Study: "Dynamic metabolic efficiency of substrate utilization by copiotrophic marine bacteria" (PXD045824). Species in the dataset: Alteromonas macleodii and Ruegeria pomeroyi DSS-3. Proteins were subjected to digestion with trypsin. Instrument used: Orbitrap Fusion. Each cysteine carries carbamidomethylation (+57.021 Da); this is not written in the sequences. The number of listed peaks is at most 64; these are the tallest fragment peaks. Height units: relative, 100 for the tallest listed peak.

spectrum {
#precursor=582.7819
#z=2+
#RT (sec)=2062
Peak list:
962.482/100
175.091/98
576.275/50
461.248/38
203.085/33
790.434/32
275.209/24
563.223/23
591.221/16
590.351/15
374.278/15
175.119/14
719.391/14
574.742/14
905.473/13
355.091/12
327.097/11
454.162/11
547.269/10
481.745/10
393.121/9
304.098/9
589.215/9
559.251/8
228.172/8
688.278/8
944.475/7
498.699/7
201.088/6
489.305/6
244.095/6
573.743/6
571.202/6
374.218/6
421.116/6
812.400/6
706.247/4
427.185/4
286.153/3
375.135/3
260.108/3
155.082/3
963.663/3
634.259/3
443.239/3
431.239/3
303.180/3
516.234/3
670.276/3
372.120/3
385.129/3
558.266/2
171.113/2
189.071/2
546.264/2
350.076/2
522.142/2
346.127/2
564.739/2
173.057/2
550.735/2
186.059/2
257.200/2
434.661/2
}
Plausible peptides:
* AMGDAETDVKK | 99%
Modifications: none
Theoretical neutral mass: 1163.5492 Da
Explained intensity: 55%
Bond coverage: 9 of 10
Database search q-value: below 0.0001
Protein: 2-oxoglutarate dehydrogenase E1 component (sucA, Q5LXC7)
Protein's organism: Ruegeria pomeroyi
Order not shown by the fragments: none
Peaks accounted for: internal GD 173.06, a2+ 175.09, internal MG 189.07, internal AE 201.09, b2+ 203.09, internal VK 228.17, internal GDA 244.10, y2-H2O+ 257.20, b3+ 260.11, y2+ 275.21, internal MGD 304.10, internal ETD 346.13, y3+ 374.28, b4+ 375.14, y9++ 481.75, y4+ 489.31, y10++ 547.27, y5+ 590.35, y6+ 719.39, y7+ 790.43, y9-H2O+ 944.48, y9+ 962.48